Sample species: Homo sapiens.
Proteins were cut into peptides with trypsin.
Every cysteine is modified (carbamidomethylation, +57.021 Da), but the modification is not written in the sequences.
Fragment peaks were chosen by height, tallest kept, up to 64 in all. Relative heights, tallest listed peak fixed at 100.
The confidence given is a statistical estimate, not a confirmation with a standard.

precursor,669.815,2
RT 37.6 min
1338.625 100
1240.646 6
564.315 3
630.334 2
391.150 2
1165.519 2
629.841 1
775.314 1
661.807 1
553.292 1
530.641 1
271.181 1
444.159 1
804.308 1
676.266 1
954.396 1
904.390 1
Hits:
  Y(ph)FIRDEFLR 60%
Neutral mass: 1337.615 Da
Fragment annotation: 564.315 [y4], 775.314 [b5], 271.181 [y2-NH3], 1338.625 [prec]